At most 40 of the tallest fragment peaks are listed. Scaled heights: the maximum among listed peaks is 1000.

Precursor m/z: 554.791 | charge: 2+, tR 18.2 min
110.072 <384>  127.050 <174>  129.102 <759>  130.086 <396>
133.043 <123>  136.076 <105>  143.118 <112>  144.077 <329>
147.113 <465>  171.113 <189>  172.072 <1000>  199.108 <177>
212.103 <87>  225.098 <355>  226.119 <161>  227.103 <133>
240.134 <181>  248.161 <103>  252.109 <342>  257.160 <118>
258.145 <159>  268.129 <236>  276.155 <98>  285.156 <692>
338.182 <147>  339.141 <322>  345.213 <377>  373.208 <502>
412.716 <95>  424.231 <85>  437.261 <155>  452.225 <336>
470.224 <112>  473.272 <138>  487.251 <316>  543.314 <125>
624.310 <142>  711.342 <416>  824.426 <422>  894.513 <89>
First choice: NGLLSHNPEK (prob. 99%)
Modified residues: none; Explained intensity: 83%; Protein match: 55 kDa erythrocyte membrane protein (Mpp1, P70290); Precursor neutral mass: 1107.567 Da; Stretches of unproven order: N1-G2
Fragment assignments:
- b2, 172.072
- y1-H2O, 129.102
- b3, 285.156
- y3, 373.208
- y1, 147.113
- y7, 824.426
- y6, 711.342
- y1-NH3, 130.086
- immonium H, 110.072
- SH internal, 225.098
- HN internal, 252.109
- LSHN internal, 452.225
- a2, 144.077
- SHN internal, 339.141
- y4, 487.251
- b3-NH3, 268.129
- GL internal, 171.113
- PE-CO internal, 199.108
- y2-H2O, 258.145
- LSH internal, 338.182
- y5, 624.310
- PE internal, 227.103
- a3, 257.160
- y4-NH3, 470.224
- GL-CO internal, 143.118
- y2, 276.155
- y7++, 412.716
- NP internal, 212.103

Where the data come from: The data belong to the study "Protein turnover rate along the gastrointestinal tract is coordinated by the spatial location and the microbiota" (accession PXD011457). Sample origin: Mus musculus. Conditions of this sample: fraction: SAX fraction pH 11. For digestion, trypsin was used. Fragmentation: HCD.